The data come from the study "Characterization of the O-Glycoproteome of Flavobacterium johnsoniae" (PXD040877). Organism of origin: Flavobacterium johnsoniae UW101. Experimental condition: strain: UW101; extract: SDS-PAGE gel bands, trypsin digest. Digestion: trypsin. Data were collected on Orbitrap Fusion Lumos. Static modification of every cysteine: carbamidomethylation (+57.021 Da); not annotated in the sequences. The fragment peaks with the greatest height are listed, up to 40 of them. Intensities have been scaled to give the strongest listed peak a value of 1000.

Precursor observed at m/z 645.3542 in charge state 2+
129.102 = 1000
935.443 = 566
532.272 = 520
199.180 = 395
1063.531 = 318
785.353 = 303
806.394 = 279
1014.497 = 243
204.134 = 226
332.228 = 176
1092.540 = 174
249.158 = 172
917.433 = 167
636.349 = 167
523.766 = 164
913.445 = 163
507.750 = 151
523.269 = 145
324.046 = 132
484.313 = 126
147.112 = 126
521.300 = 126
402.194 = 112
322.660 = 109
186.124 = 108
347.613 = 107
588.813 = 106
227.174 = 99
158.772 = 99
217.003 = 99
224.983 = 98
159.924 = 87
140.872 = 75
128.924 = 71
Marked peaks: 129.102 is y1-H2O+, 935.443 is y9+, 532.272 is y10++, 199.180 is a2+, 1063.531 is y10+, 806.394 is y8+, 204.134 is y2+, 332.228 is y3+, 917.433 is y9-H2O+, 636.349 is p-H2O++, 523.766 is y10-NH3++, 523.269 is y10-H2O++, 484.313 is b4+, 147.112 is y1+, 186.124 is y2-H2O+, 588.813 is y11++, 227.174 is b2+
Leading candidate: LLKENTGSDKGK - 0.99
PTMs: none
Calculated monoisotopic mass: 1288.6987 Da
Mass error: -3.7 ppm
Explained intensity: 67%
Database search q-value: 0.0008
Source protein: DNA topoisomerase 1 (topA, A5FIU3)
Protein positions: 502-513